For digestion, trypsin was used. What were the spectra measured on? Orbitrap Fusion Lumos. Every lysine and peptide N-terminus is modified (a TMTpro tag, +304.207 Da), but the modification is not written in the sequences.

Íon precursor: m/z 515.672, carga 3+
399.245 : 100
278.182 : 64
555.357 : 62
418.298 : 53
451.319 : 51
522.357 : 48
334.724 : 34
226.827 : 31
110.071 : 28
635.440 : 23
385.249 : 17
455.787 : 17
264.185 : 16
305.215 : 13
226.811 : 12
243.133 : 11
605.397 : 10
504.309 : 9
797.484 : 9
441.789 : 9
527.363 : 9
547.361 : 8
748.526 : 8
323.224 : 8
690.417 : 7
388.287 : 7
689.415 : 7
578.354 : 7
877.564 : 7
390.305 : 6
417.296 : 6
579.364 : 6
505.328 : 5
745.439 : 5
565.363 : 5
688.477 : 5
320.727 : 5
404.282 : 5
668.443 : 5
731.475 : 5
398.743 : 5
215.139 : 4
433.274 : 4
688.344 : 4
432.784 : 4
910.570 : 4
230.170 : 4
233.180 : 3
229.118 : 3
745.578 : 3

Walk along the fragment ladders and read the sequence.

At charge 3+, a precursor m/z of 515.672 gives a neutral mass of 1543.994 Da.

Take water plus a proton (19.018) as the start and read the y series from the C-terminus:
y1 451.319: +432.301 = K(+304.21)
y2 522.357: +71.038 = A
y3 635.440: +113.083 = L/I
y4 748.526: +113.086 = L/I
y5 877.564: +129.038 = E
Difference between MH+ and the last y ion: 667.44 = a stretch of undetermined residues

b ladder (N-terminus first), start = proton (1.007):
b1 418.298: +417.291 = L/I with the terminal +304.21
b2 555.357: +137.059 = H
b3 668.443: +113.086 = L/I
b4 797.484: +129.041 = E
b5 910.570: +113.086 = L/I
Delta mass, final b ion to full peptide (MH+ minus water): 616.42 = a stretch of undetermined residues

LHLELLAK matches; calculated mass 1543.995 Da. These steps cannot tell L from I.

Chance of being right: 0.99
Fragment matches:
451.32 → y1
522.36 → y2
635.44 → y3
748.53 → y4
877.56 → y5
418.30 → b1
555.36 → b2
278.18 → b2^2+
668.44 → b3
334.72 → b3^2+
797.48 → b4
399.25 → b4^2+
910.57 → b5
455.79 → b5^2+
505.33 → y2-17
390.31 → a1
527.36 → a2
215.14 → LE-28 internal
243.13 → LE internal
110.07 → imm(H)
305.22 → intact tag